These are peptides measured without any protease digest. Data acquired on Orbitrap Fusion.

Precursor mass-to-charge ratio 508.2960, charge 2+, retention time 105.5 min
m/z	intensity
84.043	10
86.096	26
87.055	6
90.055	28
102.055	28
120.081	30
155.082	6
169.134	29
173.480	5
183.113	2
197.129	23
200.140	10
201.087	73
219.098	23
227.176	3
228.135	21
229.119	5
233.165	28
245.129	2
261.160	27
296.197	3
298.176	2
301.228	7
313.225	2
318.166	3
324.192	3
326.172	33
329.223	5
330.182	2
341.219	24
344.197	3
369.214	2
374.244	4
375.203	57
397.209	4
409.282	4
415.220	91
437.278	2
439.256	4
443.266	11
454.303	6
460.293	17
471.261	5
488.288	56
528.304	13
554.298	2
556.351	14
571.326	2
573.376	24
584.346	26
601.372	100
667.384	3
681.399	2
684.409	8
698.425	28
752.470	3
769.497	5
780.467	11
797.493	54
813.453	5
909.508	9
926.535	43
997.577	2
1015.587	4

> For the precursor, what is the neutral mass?
1014.577 Da [(m/z − 1.00728) × 2].

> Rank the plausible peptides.
FLNLLPVEA (prob. 0.99)

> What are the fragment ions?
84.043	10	unassigned
86.096	26	immonium L/I
87.055	6	immonium N
90.055	28	y1
102.055	28	immonium E
120.081	30	immonium F
155.082	6	unassigned
169.134	29	int(PV-CO)
173.480	5	unassigned
183.113	2	unassigned
197.129	23	int(PV)
200.140	10	int(LN-CO)
201.087	73	y2-H2O
219.098	23	y2
227.176	3	int(LL)
228.135	21	int(LN)
229.119	5	int(VE)
233.165	28	a2
245.129	2	unassigned
261.160	27	b2
296.197	3	unassigned
298.176	2	unassigned
301.228	7	unassigned
313.225	2	unassigned
318.166	3	y3
324.192	3	unassigned
326.172	33	int(PVE)
329.223	5	unassigned
330.182	2	unassigned
341.219	24	int(LNL)
344.197	3	unassigned
369.214	2	unassigned
374.244	4	unassigned
375.203	57	b3
397.209	4	y4-H2O
409.282	4	unassigned
415.220	91	y4
437.278	2	unassigned
439.256	4	int(LPVE)
443.266	11	unassigned
454.303	6	int(LNLL)
460.293	17	a4
471.261	5	b4-NH3
488.288	56	b4
528.304	13	y5
554.298	2	unassigned
556.351	14	unassigned
571.326	2	unassigned
573.376	24	a5
584.346	26	b5-NH3
601.372	100	b5
667.384	3	unassigned
681.399	2	b6-NH3
684.409	8	unassigned
698.425	28	b6
752.470	3	unassigned
769.497	5	a7
780.467	11	b7-NH3
797.493	54	b7
813.453	5	unassigned
909.508	9	b8-NH3
926.535	43	b8
997.577	2	unassigned
1015.587	4	prec

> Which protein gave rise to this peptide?
E3 ubiquitin-protein ligase RNF13 (RNF13, O43567), residues 26 to 34.

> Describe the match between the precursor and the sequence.
+2.4 ppm, based on a calculated m/z of 508.2948.

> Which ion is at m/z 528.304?
Ion y5 is the peak at m/z 528.304: the last 5 residues (LPVEA), charge 1+.